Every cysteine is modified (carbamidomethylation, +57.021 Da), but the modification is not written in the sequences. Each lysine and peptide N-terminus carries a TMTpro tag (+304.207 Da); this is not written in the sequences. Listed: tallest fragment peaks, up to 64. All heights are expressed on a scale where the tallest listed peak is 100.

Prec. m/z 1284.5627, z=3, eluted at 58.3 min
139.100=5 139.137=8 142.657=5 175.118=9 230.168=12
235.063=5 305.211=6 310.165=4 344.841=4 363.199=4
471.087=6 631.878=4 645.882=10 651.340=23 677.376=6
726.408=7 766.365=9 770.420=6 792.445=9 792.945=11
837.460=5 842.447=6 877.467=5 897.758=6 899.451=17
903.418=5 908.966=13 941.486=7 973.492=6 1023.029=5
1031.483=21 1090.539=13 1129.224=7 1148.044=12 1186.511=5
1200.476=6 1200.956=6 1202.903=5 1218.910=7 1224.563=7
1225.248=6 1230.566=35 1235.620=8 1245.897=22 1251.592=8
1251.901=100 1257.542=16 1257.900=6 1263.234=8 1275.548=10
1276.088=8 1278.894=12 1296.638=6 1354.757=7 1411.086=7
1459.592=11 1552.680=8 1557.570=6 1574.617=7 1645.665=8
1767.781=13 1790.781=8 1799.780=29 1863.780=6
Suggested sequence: GLKEGM[Oxidation]NPSYDEYADS[Phospho]DEDQHDAYLER
Match probability: 0.99
Chemical formula: C148[13C]14H242N37[15N]4O63PS
Monoisotopic mass: 3850.6803 Da
Intensity explained: 48%
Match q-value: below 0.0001
Precursor neutral mass: 3850.666 Da
Order taken from the database: G1-N7, S9-D11, Y13-A14, S16-D17, E18-D19, A23-E26
Assigned peaks:
139.100=5[?] 139.137=8[?] 142.657=5[?] 175.118=9[y1] 230.168=12[?]
235.063=5[?] 305.211=6[intact tag] 310.165=4[?] 344.841=4[?] 363.199=4[?]
471.087=6[?] 631.878=4[?] 645.882=10[?] 651.340=23[y5] 677.376=6[?]
726.408=7[b8(2+)] 766.365=9[y6] 770.420=6[?] 792.445=9[?] 792.945=11[?]
837.460=5[?] 842.447=6[b10-18(2+)] 877.467=5[?] 897.758=6[?] 899.451=17[?]
903.418=5[y7] 908.966=13[b11(2+)] 941.486=7[?] 973.492=6[b12(2+)] 1023.029=5[?]
1031.483=21[y8] 1090.539=13[b14(2+)] 1129.224=7[?] 1148.044=12[b15(2+)] 1186.511=5[?]
1200.476=6[y20-98(2+)] 1200.956=6[?] 1202.903=5[?] 1218.910=7[?] 1224.563=7[?]
1225.248=6[?] 1230.566=35[?] 1235.620=8[?] 1245.897=22[?] 1251.592=8[?]
1251.901=100[precursor-98(3+)] 1257.542=16[y10-18] 1257.900=6[?] 1263.234=8[?] 1275.548=10[y10]
1276.088=8[?] 1278.894=12[precursor-17(3+)] 1296.638=6[?] 1354.757=7[b7] 1411.086=7[b19(2+)]
1459.592=11[y12-98] 1552.680=8[?] 1557.570=6[y12] 1574.617=7[y13-98] 1645.665=8[y14-98]
1767.781=13[?] 1790.781=8[?] 1799.780=29[?] 1863.780=6[?]

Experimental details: Organisms in this study: Homo sapiens and Bos taurus. The study develops a post-labelling treatment to reverse over-labelling of serine, threonine and tyrosine residues by NHS-ester isobaric (TMT) reagents, aiming to improve identification and quantitation. A BSA/casein digest was treated with methanol, ammonium hydroxide, hydroxylamine or methylamine, and TMTpro-labelled Expi293 human cell peptides were quenched with Tris, hydroxylamine or methylamine, then pooled and phospho-enriched to test compatibility with phosphopeptides. The sample: strain: Expi293; material: cell line tryptic peptides; treatment: pooled quench conditions; extract: phosphopeptide enriched (Zr IMAC); pooled channels: Tris, hydroxylamine, methylamine quench. Digestion enzyme: trypsin. Instrument and fragmentation method: Orbitrap Ascend, HCD.